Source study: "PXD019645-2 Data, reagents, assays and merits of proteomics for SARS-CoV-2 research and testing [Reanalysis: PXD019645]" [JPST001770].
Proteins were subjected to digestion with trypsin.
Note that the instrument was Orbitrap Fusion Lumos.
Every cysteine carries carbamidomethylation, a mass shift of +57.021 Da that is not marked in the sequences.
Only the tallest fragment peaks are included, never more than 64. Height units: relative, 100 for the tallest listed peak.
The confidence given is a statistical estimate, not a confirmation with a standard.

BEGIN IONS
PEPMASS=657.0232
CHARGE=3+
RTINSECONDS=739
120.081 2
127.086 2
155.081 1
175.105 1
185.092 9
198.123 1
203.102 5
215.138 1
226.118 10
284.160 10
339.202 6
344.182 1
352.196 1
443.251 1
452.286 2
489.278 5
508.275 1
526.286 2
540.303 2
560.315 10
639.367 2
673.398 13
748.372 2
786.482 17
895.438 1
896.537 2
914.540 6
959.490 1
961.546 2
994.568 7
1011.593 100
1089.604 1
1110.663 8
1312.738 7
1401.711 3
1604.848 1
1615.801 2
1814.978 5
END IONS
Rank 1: GPPLGFYHVQNIAVEVTK, probability 0.60
Measured neutral mass: 1968.048 Da
What each peak is: 1814.98: y(16)+ | 127.09: a(2)+ | 120.08: imm(F) | 1604.85: y(14)+ | 155.08: b(2)+